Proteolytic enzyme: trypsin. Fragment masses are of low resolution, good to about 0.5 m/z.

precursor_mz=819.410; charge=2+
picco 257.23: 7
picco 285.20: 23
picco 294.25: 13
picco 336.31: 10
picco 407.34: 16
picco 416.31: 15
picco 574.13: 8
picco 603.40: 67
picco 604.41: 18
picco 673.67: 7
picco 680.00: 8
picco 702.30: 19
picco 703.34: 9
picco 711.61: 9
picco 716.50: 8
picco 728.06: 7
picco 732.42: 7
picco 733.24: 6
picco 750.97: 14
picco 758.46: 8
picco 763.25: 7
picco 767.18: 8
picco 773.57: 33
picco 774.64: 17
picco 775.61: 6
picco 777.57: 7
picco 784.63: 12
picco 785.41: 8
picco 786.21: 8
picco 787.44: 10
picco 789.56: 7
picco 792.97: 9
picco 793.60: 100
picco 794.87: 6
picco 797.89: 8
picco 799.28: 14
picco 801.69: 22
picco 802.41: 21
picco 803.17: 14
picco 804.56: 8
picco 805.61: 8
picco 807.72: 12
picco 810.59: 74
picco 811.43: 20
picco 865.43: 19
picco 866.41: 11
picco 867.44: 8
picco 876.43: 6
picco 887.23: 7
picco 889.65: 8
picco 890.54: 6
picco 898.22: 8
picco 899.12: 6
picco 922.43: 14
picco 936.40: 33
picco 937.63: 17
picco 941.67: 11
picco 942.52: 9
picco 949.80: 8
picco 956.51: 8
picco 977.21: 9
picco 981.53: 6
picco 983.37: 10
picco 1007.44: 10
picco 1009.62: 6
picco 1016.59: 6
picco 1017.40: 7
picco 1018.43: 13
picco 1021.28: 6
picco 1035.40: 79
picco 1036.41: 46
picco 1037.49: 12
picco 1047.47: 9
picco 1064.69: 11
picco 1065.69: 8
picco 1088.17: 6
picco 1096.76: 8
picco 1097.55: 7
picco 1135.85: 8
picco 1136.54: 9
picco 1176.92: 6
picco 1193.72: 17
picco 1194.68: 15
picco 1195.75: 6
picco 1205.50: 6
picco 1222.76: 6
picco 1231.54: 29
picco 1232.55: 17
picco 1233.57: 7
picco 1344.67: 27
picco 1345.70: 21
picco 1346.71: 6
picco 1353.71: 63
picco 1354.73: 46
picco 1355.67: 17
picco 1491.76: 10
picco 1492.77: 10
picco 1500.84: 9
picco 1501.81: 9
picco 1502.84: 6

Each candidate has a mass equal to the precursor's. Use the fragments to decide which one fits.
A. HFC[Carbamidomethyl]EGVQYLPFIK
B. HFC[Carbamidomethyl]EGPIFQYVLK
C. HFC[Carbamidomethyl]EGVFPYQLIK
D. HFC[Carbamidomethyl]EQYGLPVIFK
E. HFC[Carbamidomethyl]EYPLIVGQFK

(D)

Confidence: very high
Interpreted peaks:
1035.40,b8
810.59,precursor-18^2
603.40,y5
1353.71,y11
1036.41,b8 isotope
1354.73,y11 isotope
773.57,y7
936.40,y8
1231.54,b10
1344.67,b11
285.20,b2
1345.70,b11 isotope
865.43,b6
702.30,b5
604.41,y5 isotope
1193.72,y10
774.64,y7 isotope
1232.55,b10 isotope
407.34,y3
1194.68,y10 isotope
922.43,b7
750.97,y12^2
294.25,y2
1018.43,b8-17
1064.69,y9
866.41,b6 isotope
1491.76,b12
1492.77,b12 isotope
1007.44,a8
703.34,b5 isotope
1500.84,y12
1501.81,y12 isotope
574.13,b4
716.50,y6
1065.69,y9 isotope
1017.40,b8-18
257.23,a2